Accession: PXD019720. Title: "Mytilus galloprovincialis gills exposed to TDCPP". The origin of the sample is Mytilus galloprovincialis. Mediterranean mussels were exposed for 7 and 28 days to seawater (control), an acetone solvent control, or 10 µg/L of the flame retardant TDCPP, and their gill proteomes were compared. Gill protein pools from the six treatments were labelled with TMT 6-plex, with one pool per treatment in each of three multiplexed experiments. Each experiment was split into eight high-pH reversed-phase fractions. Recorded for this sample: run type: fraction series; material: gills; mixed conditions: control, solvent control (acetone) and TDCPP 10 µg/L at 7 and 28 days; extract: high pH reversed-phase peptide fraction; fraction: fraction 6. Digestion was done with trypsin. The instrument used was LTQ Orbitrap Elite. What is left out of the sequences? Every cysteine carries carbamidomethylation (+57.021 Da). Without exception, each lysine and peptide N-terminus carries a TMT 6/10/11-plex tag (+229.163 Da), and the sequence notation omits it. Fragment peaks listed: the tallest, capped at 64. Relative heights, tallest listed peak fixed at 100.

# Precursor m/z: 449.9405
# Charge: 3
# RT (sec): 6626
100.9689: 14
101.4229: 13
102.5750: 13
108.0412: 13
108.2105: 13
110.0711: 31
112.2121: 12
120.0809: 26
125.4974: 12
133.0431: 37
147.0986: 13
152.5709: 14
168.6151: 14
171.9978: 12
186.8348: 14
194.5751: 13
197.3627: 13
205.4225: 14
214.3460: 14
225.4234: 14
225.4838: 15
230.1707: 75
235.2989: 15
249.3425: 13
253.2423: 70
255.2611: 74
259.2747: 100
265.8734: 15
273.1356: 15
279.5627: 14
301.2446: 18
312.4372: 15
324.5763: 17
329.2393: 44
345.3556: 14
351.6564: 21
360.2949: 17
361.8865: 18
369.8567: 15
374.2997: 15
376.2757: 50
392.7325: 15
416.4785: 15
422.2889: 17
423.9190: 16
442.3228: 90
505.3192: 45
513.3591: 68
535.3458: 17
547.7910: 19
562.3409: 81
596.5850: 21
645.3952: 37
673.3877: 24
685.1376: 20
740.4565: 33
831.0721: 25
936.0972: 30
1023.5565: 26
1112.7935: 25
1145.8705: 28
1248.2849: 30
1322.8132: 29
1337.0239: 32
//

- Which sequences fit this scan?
  VIACIGEK
Confidence: 0.99

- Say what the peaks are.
  133.0431 imm. C(cam), 230.1707 cleaved tag, 301.2446 a1, 329.2393 b1, 376.2757 y1, 442.3228 b2, 505.3192 y2, 513.3591 b3, 562.3409 y3, 645.3952 a4, 673.3877 b4

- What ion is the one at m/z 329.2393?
  m/z 329.2393 is labelled b1, which refers to the first residue (V), charge 1+.